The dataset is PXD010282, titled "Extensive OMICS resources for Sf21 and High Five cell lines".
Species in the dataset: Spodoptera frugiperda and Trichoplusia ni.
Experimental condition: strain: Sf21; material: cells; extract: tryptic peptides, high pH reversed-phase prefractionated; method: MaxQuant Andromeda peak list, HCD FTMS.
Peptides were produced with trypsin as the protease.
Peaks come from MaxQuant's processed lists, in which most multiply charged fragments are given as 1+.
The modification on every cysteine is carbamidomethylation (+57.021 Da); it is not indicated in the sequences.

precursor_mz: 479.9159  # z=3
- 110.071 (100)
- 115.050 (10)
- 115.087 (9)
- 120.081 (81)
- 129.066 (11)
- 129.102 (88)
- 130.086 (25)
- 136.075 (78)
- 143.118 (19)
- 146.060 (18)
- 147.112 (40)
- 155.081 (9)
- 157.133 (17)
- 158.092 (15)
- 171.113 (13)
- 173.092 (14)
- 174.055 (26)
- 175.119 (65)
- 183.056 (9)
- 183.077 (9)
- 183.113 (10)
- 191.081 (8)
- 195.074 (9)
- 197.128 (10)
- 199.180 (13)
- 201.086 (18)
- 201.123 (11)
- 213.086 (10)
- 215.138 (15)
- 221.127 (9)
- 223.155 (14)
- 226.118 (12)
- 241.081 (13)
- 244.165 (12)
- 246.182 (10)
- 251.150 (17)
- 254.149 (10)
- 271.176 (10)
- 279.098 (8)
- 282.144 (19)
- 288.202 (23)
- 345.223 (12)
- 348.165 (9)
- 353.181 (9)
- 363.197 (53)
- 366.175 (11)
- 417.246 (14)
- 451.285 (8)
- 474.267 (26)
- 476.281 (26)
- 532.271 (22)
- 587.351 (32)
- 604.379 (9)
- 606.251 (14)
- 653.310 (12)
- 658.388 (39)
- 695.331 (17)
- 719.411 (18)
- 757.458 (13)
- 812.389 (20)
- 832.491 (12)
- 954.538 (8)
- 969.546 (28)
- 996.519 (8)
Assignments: 175.119 = y1; 363.197 = y3; 476.281 = y4; 604.379 = y5; 719.411 = y6; 832.491 = y7; 969.546 = y8; 241.081 = b2; 606.251 = b5; 158.092 = y1-NH3; 587.351 = y5-NH3; 213.086 = a2; 348.165 = int. EVH-H2O; 366.175 = int. EVH; 110.071 = immonium H
Assignment: [Gln->pyro-Glu]-QEEVHIDKITSR (almost certain)
Precursor mass error: -0.1 ppm | Bond coverage: 8 of 11 | Observed mass: 1436.726 Da